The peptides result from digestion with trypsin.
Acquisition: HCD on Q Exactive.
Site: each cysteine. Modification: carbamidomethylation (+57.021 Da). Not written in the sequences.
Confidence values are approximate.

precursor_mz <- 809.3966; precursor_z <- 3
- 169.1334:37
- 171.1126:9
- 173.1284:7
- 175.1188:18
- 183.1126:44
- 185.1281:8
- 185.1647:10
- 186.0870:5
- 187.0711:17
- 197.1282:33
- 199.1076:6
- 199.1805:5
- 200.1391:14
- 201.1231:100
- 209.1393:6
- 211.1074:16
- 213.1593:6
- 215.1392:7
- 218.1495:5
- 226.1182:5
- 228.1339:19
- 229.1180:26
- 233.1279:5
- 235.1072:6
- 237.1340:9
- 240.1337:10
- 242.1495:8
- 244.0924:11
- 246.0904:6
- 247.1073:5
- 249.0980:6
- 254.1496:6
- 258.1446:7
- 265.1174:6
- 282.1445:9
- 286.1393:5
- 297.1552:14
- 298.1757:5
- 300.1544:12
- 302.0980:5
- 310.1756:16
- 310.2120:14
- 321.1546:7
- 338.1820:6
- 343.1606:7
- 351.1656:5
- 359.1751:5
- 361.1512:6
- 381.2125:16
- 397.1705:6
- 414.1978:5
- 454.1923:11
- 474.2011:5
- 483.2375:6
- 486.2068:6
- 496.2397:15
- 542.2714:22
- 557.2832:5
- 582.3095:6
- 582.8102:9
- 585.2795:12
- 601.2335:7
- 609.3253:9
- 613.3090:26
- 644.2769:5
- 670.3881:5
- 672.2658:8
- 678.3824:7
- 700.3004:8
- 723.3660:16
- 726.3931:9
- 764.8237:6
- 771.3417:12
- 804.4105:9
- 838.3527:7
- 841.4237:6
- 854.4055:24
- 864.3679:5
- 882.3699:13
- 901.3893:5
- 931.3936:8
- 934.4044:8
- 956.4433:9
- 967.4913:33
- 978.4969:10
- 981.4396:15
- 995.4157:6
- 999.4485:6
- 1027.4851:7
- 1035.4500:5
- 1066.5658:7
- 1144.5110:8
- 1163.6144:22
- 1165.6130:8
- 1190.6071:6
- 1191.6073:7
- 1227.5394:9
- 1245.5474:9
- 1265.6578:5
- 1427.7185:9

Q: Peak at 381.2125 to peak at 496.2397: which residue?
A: Peak-to-peak difference 115.0272; matches aspartate (D), residue mass 115.0269.

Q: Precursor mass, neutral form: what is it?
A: From (m/z − 1.00728) × 3 we get 2425.168 Da.

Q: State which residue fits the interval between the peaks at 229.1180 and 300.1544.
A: Here the gap is 71.0364, a match for alanine (A) with its residue mass of 71.0371.

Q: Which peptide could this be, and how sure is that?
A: EVADGYQHVYTPVLMNLDAYK
Assignment confidence: almost certain, 99%

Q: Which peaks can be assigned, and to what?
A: a2 201.1231; b2-H2O 211.1074; b2 229.1180; int(ADG) 244.0924; b3-H2O 282.1445; int(VAD) 286.1393; int(TPV) 298.1757; b3 300.1544; y2 310.1756; int(PVL) 310.2120; int(NLD) 343.1606; int(LMN) 359.1751; y3 381.2125; b4-H2O 397.1705; int(NLDA) 414.1978; b5-H2O 454.1923; int(MNLD) 474.2011; int(GYQH) 486.2068; y4 496.2397; y10²⁺ 582.3095; y5 609.3253; y6 723.3660; y7 854.4055; b8-H2O 882.3699; y8 967.4913; b9-H2O 981.4396; b9 999.4485; y9 1066.5658; b10-H2O 1144.5110; y10 1163.6144; b11-H2O 1245.5474; y12 1427.7185

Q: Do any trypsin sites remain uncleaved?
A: None present.